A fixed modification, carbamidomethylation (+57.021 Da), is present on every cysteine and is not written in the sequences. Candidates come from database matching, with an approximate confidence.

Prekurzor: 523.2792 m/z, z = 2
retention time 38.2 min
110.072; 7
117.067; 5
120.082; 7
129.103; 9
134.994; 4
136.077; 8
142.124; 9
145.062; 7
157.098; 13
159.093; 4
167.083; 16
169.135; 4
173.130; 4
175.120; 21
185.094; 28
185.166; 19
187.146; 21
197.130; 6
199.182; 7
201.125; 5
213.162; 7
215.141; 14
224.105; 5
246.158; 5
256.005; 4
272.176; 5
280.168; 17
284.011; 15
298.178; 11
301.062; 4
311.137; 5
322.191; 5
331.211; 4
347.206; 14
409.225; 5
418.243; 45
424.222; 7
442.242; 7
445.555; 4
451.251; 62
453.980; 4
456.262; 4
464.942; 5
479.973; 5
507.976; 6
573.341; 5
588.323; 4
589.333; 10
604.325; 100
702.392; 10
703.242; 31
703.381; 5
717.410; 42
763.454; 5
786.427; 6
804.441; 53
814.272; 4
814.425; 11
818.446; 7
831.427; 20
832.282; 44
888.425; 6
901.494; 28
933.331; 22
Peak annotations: y1 = 175.120 | y2 = 246.158 | y3 = 347.206 | y4 = 418.243 | y5 = 604.325 | y6 = 717.410 | y7 = 804.441 | y8 = 901.494 | y8(2+) = 451.251 | b2 = 145.062 | y7-18 = 786.427 | y8-18(2+) = 442.242 | b3-18 = 224.105 | b4-18 = 311.137 | b5-18 = 424.222 | a2 = 117.067 | int SP-28 = 157.098 | int SP-18 = 167.083 | int SL-28 = 173.130 | int SP = 185.094 | int SL = 201.125 | int PSL-18 = 280.168 | int PSL = 298.178 | Imm-W = 159.093
Match: GSPSLWATAR
Est. probability: 99%
Modifications: none
Chemical formula: C46H72N14O14
Calculated mass: 1044.5352 Da
Observed mass: 1044.544 Da
Residues whose order the peaks leave open: G1-S2

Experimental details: The biological source of the sample is Homo sapiens. Fragmentation was done with HCD.